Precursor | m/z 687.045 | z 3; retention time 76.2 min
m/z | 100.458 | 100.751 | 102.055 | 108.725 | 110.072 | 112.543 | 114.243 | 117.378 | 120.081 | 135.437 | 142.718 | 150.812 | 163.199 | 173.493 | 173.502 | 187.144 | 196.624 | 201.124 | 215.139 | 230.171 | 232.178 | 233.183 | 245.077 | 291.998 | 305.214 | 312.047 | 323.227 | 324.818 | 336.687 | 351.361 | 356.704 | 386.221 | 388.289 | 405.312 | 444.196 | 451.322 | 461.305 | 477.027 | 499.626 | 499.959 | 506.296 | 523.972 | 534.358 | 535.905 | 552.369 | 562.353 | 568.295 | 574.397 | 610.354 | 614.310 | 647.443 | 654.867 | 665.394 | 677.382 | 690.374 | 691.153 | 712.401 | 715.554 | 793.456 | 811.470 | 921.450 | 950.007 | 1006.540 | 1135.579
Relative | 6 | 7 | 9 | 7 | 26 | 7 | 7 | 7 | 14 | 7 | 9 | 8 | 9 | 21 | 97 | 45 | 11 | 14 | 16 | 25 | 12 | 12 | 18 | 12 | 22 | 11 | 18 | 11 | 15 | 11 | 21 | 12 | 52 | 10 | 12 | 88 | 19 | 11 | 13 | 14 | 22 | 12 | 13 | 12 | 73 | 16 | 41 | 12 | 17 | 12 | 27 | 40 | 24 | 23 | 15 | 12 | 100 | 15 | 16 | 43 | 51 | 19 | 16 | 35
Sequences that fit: {"TLK[+304.2071]EDEDIVC[+57.0215]TK[+304.2071]": 0.98}
Mods: a TMTpro tag on K3, carbamidomethylation on C10 and a TMTpro tag on K12 | Elemental formula: C76[13C]14H153N17[15N]4O30S | Share of listed intensity explained: 40% | Backbone bonds with an ion: 7 of 11 | Protein match: Proliferation marker protein Ki-67 (Mki67, E9PVX6) | Neutral mass: 2058.113 Da | Order not fixed by the main ion series: T1-L2, E4-D7
Fragment assignments: 451.322 y1, 552.369 y2, 712.401 y3, 356.704 y3(2+), 811.470 y4, 215.139 b2, 647.443 b3, 1135.579 b7, 568.295 b7(2+), 534.358 y2-H2O, 793.456 y4-H2O, 187.144 a2, 677.382 int(K[+304.2071]ED), 102.055 Imm-E, 305.214 cleaved tag

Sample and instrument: The material is from Mus musculus. Peptides were generated by digestion with trypsin. Spectra from Orbitrap Fusion, fragmentation method HCD.